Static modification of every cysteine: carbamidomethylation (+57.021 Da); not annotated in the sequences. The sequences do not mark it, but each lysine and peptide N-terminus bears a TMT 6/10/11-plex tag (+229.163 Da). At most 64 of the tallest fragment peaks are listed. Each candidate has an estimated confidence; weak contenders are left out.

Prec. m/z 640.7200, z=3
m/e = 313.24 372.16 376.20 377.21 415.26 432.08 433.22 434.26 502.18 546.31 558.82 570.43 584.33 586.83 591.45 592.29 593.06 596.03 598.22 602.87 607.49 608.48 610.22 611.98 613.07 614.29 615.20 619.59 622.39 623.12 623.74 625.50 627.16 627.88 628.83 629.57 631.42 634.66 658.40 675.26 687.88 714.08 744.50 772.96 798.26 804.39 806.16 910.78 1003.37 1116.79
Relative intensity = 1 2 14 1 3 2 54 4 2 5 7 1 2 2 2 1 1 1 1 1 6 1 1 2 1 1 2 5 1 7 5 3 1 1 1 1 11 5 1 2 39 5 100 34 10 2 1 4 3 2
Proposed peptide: YAELLAIIEELGK (99%)
Share of listed intensity explained: 73%; Bond coverage: 5 of 12; Protein: Cyclin-dependent kinase 2-associated protein 1 (Cdk2ap1, O35207); Residues: 62-74; Neutral mass: 1919.138 Da; Order taken from the database: Y1-I7
Assignments:
376.20	y(1)+
377.21	y(1)+ isotope
415.26	y(2)-H2O+
433.22	y(2)+
434.26	y(2)+ isotope
546.31	y(3)+
558.82	b(8)++
634.66	p-H2O+++
687.88	b(10)++
744.50	b(11)++
772.96	b(12)++
1003.37	b(7)+

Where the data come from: Organism: Mus musculus. The study asks how loss of sacsin, the protein mutated in the inherited cerebellar ataxia ARSACS, causes cellular deficits. Sacsin knockout and wild type human SH-SY5Y cells and mouse primary cortical neurons were profiled by proteome, phosphoproteome, kinome and surfaceome analyses. The single run here is a TMT-multiplexed primary neuron proteome search result that combines both genotypes. The proteins had been digested by trypsin. Ions fragmented via CID. Low-resolution MS/MS; allow 0.5 m/z on fragment masses.